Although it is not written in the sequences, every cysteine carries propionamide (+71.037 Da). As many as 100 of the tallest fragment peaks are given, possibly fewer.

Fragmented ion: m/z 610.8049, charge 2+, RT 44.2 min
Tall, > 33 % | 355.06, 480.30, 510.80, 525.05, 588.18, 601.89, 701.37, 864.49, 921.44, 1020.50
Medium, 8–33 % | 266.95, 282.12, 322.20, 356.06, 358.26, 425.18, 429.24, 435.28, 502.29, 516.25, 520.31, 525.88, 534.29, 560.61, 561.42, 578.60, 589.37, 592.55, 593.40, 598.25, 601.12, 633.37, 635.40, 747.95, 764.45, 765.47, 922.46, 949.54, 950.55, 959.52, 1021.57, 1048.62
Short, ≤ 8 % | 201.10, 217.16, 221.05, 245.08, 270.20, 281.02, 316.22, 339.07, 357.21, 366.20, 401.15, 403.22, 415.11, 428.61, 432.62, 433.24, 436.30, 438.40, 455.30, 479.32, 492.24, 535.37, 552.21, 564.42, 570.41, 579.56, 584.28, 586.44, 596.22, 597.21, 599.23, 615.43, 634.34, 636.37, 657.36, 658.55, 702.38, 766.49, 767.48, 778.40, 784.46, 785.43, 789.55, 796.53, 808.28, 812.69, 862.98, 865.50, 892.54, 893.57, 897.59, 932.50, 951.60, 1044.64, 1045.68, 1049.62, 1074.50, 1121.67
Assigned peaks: 921.44 (y7), 1020.50 (y8), 588.18 (y4), 510.80 (y8++), 701.37 (y5), 601.89 (precursor-H2O++), 864.49 (y6), 502.29 (b5-H2O), 561.42 (y9++), 425.18 (y3), 282.12 (b3-H2O), 922.46 (y7 13C), 520.31 (b5), 1021.57 (y8 13C), 633.37 (b6), 589.37 (y4 13C), 615.43 (b6-H2O), 201.10 (b2), 778.40 (b7-H2O), 796.53 (b7), 702.38 (y5 13C), 865.50 (y6 13C), 1074.50 (b9), 634.34 (b6 13C)
First choice: VTVGYIYM(ox)MK
Probability: 50%
Other contenders: VTVGYIYMM(ox)K 45%
Observed mass: 1219.595 Da

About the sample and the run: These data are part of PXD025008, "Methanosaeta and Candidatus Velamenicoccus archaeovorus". Peptides were generated by digestion with trypsin. MS2 spectra: CID, acquired on LTQ Orbitrap Velos. MS2 resolution: low (0.5 m/z tolerance).